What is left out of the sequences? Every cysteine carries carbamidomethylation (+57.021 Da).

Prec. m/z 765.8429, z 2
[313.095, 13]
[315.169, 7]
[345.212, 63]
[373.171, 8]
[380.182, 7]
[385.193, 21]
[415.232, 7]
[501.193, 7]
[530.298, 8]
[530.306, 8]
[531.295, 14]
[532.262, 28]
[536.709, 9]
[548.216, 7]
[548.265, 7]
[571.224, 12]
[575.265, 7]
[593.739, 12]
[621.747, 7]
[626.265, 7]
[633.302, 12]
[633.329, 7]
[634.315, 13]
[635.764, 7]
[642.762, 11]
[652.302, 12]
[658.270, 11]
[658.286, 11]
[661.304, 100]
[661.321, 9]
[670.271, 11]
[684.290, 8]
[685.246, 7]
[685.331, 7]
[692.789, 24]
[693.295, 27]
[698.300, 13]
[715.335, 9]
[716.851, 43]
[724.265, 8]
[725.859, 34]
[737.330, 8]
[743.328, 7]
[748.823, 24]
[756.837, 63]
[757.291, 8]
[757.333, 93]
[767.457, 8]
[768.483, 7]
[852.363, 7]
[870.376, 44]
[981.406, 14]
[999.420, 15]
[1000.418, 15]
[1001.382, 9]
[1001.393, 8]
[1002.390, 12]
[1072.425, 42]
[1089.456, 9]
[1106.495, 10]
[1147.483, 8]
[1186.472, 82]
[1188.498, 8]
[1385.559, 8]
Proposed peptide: GGNRFEPY(+79.97)ANPTK, probability 99%
Modifications: phosphorylation on Y8; Elemental formula: C64H96N19O23P; Monoisotopic mass: 1529.6664 Da; Precursor error: +3.2 ppm; Bond coverage: 8 of 12; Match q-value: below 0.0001; Protein match: Heterogeneous nuclear ribonucleoprotein M (HNRNPM, P52272); Organism: Homo sapiens; Neutral mass: 1529.671 Da
Interpreted peaks: y3 = 345.21 | y5 = 530.30 | y7 = 870.38 | y8 = 999.42 | y12^2 = 737.33 | b4 = 385.19 | b5 = 532.26 | b6 = 661.30 | b8 = 1001.38 | b8^2 = 501.19 | b9 = 1072.43 | b9^2 = 536.71 | b10 = 1186.47 | b10^2 = 593.74 | b12^2 = 692.79 | y7-H2O = 852.36 | y8-H2O = 981.41 | parent-H3PO4^2 = 716.85 | parent-H2O^2 = 756.84 | parent-NH3^2 = 757.33 | b12^2+i = 693.30 | y8+i = 1000.42

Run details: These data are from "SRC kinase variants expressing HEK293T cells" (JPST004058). This sample is of Homo sapiens origin. Sample details: strain: HEK293T; material: cell lysate; extract: TiO2 phosphopeptide enrichment. Peptides were produced with trypsin as the protease.